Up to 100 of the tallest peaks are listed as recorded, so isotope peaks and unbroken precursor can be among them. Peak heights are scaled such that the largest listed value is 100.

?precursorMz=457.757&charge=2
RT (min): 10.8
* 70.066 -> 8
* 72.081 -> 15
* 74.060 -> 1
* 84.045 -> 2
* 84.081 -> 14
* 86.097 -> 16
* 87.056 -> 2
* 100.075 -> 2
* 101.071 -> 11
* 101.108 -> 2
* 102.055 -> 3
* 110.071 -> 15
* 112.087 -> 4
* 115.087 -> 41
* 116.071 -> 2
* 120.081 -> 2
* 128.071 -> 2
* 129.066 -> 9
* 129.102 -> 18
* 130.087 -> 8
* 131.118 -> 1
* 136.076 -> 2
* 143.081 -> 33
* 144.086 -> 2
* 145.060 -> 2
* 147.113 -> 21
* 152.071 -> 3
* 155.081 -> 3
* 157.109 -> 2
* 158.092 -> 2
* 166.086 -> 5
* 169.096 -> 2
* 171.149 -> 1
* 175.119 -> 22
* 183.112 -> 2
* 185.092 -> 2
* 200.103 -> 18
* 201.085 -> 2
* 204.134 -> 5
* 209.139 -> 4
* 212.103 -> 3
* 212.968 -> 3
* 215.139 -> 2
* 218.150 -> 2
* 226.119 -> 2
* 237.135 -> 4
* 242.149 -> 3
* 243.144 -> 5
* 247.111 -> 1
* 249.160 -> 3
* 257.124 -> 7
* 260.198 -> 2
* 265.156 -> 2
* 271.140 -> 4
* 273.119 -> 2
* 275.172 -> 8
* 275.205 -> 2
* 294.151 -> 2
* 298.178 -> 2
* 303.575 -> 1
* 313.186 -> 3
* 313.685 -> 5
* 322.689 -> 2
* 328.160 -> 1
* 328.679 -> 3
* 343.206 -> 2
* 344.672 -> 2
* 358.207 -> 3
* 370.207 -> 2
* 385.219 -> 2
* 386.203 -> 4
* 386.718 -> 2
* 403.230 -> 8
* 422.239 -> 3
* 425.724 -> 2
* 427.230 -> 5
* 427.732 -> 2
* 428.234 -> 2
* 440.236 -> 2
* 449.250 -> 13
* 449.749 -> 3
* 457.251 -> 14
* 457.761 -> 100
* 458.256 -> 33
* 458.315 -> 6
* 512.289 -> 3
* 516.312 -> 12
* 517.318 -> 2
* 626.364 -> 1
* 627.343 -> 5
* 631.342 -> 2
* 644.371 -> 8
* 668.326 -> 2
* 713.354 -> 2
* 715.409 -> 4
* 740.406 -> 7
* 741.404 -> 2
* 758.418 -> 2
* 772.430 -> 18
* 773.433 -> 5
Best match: AAGAQIQGAK, probability 0.99
Molecular formula: C38H67N13O13 | Monoisotopic mass: 913.4981 Da | Matched intensity: 47% | Backbone bonds with an ion: 9 of 9 | Protein match: NAD(P) transhydrogenase, mitochondrial (NNT, P11024) | Position in protein: 108-117 | Protein's organism: Bos taurus
Annotation: y1 (147.113) | y2 (218.150) | y3 (275.172) | y4 (403.230) | y5 (516.312) | y6 (644.371) | y6 2+ (322.689) | y7 (715.409) | y7 2+ (358.207) | y8 (772.430) | y8 2+ (386.718) | y9 2+ (422.239) | b2 (143.081) | b3 (200.103) | b4 (271.140) | y1-H2O (129.102) | y1-NH3 (130.087) | y4-H2O (385.219) | y4-NH3 (386.203) | y6-NH3 (627.343) | a2 (115.087) | a4 (243.144) | AG internal (129.066) | QI internal (242.149) | GAQ internal (257.124) | AQI internal (313.186) | AGAQ internal (328.160) | QIQ internal (370.207) | QIQG internal (427.230) | Imm-Q-NH3 (84.045) | Imm-K-NH3 (84.081) | Imm-L/I (86.097) | Imm-Q (101.071) | Imm-K (101.108) | b2 isotope (144.086) | QIQG internal isotope (428.234) | y5 isotope (517.318) | y8 isotope (773.433)

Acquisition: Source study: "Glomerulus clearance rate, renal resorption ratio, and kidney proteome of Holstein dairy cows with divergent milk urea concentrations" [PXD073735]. In terms of species, the sample is from Bos taurus. Sample details: strain: German Holstein; material: kidney cortex and medulla; medium: total mixed ration, 15% crude protein. Proteins were proteolysed with trypsin. MS/MS acquired on Q Exactive HF.